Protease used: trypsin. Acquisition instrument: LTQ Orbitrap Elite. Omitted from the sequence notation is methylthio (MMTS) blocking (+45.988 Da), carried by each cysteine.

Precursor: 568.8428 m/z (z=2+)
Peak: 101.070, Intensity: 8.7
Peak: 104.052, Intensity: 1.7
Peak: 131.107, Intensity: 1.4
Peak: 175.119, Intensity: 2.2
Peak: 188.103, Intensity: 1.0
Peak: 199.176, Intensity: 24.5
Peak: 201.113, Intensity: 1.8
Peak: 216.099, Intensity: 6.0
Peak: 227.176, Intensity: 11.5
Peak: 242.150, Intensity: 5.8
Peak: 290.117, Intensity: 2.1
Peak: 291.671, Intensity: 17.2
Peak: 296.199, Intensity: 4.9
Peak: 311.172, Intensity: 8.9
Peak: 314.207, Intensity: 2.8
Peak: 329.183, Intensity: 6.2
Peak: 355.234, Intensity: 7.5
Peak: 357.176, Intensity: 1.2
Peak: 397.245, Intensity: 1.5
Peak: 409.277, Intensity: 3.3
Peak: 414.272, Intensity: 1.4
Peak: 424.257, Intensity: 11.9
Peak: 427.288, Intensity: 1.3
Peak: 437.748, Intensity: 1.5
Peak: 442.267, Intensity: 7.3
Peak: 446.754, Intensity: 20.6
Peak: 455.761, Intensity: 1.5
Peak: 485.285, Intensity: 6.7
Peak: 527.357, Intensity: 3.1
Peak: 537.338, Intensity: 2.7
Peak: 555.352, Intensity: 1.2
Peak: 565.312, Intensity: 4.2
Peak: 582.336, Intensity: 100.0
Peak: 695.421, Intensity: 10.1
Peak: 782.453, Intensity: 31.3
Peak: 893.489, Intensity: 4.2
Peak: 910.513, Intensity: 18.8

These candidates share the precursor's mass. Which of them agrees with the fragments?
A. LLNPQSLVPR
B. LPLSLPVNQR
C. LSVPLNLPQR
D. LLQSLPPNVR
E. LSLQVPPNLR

LLQSLPPNVR, labeled D.

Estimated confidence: secure, 99%
Fragment ions: 175.119 is y1 +R, 485.285 is y4 +PNV, 582.336 is y5 +P, 291.671 is y5++, 695.421 is y6 +L, 782.453 is y7 +S, 910.513 is y8 +Q, 455.761 is y8++, 227.176 is b2 +LL, 355.234 is b3 +Q, 442.267 is b4 +S, 555.352 is b5 +L, 565.312 is y5-NH3, 893.489 is y8-NH3, 446.754 is y8-H2O++, 424.257 is b4-H2O, 537.338 is b5-H2O, 414.272 is a4, 527.357 is a5, 188.103 is internal QS-CO, 216.099 is internal QS, 242.150 is internal LQ, 311.172 is internal PNV, 329.183 is internal LQS, 101.070 is imm(Q)